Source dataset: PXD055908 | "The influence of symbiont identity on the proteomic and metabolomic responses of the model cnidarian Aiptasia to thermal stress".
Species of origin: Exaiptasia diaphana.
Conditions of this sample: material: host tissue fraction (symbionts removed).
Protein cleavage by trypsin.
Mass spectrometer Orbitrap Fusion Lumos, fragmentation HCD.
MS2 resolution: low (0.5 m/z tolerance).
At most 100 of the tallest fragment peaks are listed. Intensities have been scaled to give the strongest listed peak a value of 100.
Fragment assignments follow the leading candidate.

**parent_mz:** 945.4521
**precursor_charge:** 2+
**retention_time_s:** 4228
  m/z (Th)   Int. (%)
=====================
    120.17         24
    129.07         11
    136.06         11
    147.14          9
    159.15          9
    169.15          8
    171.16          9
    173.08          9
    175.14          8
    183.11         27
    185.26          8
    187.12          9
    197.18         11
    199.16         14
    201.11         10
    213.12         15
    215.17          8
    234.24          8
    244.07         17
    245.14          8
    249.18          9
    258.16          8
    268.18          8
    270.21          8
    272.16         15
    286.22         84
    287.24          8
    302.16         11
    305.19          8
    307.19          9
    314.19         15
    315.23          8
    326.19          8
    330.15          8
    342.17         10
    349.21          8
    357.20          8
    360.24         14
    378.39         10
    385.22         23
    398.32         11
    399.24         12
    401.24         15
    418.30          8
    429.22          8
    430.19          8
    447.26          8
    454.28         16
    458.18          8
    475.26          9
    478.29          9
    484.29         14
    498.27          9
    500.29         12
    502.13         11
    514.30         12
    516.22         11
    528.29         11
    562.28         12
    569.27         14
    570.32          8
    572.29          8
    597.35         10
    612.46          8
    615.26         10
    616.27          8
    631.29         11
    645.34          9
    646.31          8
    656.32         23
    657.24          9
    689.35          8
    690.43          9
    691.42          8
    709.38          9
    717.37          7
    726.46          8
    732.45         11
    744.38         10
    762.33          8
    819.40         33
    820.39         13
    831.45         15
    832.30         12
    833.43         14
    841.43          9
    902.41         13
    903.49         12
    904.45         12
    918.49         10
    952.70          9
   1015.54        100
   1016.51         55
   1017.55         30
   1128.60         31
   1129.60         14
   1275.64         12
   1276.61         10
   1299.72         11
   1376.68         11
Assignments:
imm. F	120.17
imm. Y	136.06
y1	147.14
b1	171.16
a2	258.16
b2-H2O	268.18
b2	286.22
y2	307.19
a3	357.20
b3	385.22
y3	454.28
b4	514.30
y4	569.27
b5-H2O	597.35
b5	615.26
y5	656.32
y5 13C	657.24
b6-H2O	744.38
b6	762.33
y6	819.40
y6 13C	820.39
y7	918.49
y8	1015.54
y8 13C	1016.51
y9	1128.60
y9 13C	1129.60
y10	1275.64
y10 13C	1276.61
y11	1376.68
Assignment: [+57.0215]-IDVETFLPVYSDFC[+57.0215]K
Reliability: very likely, 85%
Runners-up: something unlisted, long shot, 15%
Modified residues: carbamidomethylation on the N-terminus and carbamidomethylation on C14; Chemical formula: C87H128N18O27S; Monoisotopic mass: 1888.8917 Da; Precursor mass error: -1.1 ppm; Backbone bonds with an ion: 14 of 14; Measured neutral mass: 1888.890 Da